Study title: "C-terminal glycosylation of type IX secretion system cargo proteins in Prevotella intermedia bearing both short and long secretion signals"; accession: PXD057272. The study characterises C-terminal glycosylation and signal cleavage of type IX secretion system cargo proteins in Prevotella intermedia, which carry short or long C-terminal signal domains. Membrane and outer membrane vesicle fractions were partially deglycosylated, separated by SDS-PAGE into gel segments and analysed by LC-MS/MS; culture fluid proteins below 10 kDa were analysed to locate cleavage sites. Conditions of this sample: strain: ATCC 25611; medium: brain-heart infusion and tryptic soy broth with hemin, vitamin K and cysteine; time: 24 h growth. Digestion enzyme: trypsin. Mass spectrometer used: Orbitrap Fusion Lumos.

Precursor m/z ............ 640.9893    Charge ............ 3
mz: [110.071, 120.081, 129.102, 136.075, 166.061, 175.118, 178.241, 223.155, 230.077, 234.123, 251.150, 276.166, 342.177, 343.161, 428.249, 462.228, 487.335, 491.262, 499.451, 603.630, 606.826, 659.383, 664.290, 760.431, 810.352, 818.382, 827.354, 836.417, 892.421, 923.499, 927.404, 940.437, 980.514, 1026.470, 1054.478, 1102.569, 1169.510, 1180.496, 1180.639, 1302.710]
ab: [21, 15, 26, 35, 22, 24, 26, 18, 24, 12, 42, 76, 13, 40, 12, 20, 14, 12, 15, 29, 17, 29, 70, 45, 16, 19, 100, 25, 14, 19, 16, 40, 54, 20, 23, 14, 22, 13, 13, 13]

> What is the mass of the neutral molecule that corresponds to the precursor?
1919.946 Da. Working: subtract the proton mass 1.00728 from the m/z, then multiply by 3.

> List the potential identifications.
LHNNDFSLGYTGDKLAR, probability 99%

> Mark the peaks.
175.118 -> y1; 487.335 -> y4; 659.383 -> y6; 760.431 -> y7; 923.499 -> y8; 980.514 -> y9; 1180.639 -> y11; 251.150 -> b2; 810.352 -> b7-H2O; 223.155 -> a2; 428.249 -> internal-DKLA; 110.071 -> Imm-H; 120.081 -> Imm-F; 136.075 -> Imm-Y

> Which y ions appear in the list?
y1, y4, y6, y7, y8, y9 and y11.

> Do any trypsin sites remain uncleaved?
The count is 1, after K14.

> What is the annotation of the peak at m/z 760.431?
The identity of the m/z 760.431 peak is y7: the last 7 residues (TGDKLAR), charge 1+.

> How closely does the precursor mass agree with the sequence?
The calculated m/z is 640.9903, so the error is -1.5 ppm.